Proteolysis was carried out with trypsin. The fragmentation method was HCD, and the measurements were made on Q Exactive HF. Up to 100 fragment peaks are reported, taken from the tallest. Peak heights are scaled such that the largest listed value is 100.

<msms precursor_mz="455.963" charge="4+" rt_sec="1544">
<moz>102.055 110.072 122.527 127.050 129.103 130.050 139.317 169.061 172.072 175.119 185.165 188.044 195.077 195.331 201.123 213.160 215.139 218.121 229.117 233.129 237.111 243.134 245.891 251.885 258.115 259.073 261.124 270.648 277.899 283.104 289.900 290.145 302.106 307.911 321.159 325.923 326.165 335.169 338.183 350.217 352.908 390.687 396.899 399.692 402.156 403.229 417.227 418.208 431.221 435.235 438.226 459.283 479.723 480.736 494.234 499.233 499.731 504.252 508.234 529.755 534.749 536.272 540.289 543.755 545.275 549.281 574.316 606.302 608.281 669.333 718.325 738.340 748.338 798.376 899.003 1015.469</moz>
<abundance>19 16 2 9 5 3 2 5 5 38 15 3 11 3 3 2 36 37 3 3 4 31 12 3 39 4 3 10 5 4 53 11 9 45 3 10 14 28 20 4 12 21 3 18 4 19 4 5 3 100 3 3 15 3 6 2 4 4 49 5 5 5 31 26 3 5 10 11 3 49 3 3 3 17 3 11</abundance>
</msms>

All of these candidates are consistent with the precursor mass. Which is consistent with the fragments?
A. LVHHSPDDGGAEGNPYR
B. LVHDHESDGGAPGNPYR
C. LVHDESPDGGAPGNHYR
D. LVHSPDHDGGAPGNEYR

Option A. b and y ions matched in the spectrum: 14 for A, 10 for B, 5 for C and 8 for D.

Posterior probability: 99%
Identified fragments: 102.055 imm(E), 110.072 imm(H), 175.119 y(1), 185.165 a(2), 213.160 b(2), 218.121 y(3)²⁺, 321.159 y(2)-NH3, 338.183 y(2), 350.217 b(3), 417.227 y(3)-H2O, 418.208 y(3)-NH3, 435.235 y(3), 479.723 b(9)²⁺, 499.233 b(10)-H2O²⁺, 508.234 b(10)²⁺, 534.749 b(11)-H2O²⁺, 543.755 b(11)²⁺, 549.281 y(4), 574.316 b(5), 606.302 y(5), 608.281 b(12)²⁺, 718.325 y(6)-NH3, 1015.469 b(10)